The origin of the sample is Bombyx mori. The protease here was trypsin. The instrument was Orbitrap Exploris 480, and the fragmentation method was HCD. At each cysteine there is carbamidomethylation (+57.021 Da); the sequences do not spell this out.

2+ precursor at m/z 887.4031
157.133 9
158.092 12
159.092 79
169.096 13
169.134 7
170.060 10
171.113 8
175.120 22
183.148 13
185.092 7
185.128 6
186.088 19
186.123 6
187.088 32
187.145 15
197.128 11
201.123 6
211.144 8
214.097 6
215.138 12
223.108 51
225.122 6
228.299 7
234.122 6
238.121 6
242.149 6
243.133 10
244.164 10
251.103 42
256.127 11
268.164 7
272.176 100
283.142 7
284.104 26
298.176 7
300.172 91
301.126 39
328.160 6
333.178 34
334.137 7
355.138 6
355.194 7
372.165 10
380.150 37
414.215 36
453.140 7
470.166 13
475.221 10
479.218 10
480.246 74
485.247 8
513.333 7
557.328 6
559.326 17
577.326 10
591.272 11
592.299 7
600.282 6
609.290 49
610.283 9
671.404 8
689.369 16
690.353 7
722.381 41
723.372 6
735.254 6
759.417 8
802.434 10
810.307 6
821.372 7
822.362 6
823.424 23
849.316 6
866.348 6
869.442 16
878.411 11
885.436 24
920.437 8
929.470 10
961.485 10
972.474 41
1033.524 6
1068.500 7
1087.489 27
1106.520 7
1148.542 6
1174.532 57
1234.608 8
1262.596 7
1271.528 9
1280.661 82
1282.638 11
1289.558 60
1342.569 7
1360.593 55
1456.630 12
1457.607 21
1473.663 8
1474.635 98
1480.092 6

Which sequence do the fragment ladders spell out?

Neutral precursor mass: 1772.792 Da, from m/z 887.4031 at charge 2+.

With water plus a proton (19.018) as the starting point, the y ladder from the C-terminus reads:
y? 333.178: +314.160 = possibly K + W (order not shown)
y? 480.246: +147.068 = F
y? 609.290: +129.044 = E
y? 722.381: +113.091 = L/I
y? 885.436: +163.055 = Y
y? 972.474: +87.038 = S
y? 1087.489: +115.015 = a mass that would fit D
y? 1174.532: +87.043 = S
y? 1289.558: +115.026 = D
y? 1360.593: +71.035 = A
y? 1474.635: +114.042 = N
Delta (MH+ - last y): 299.16 = possibly L/I + W (order not shown)

Series: b; read from: N-terminus; start: a proton (1.007):
b2 300.172: +299.165 = possibly L/I + W (order not shown)
b3 414.215: +114.043 = N
b4 485.247: +71.032 = A
b5 600.282: +115.035 = D

These singly charged ions give only part of the sequence: (299.165 Da)NADS(115.015 Da)SYLEF(314.160 Da). Mass does not tell L from I, so L stands for either.

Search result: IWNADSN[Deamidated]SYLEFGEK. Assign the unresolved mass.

IW weighs 299.163, for the gap of 299.165.
N[Deamidated] weighs 115.027, for the gap of 115.015.
GEK weighs 314.159, for the gap of 314.160.
Whole peptide: calculated 1772.789 Da, measured 1772.792.

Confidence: very strong, 99%
Peaks accounted for: 158.092 int NA-CO | 159.092 imm(W) | 186.088 int NA | 215.138 int LE-CO | 223.108 int SY-CO | 225.122 int LE-H2O | 243.133 int LE | 251.103 int SY | 272.176 a2 | 300.172 b2 | 333.178 y3 | 372.165 int WNA | 414.215 b3 | 479.218 int N[Deamidated]SYL | 480.246 y4 | 485.247 b4 | 591.272 y5-H2O | 600.282 b5 | 609.290 y5 | 722.381 y6 | 885.436 y7 | 972.474 y8 | 1087.489 y9 | 1174.532 y10 | 1289.558 y11 | 1342.569 y12-H2O | 1360.593 y12 | 1456.630 y13-H2O | 1457.607 y13-NH3 | 1474.635 y13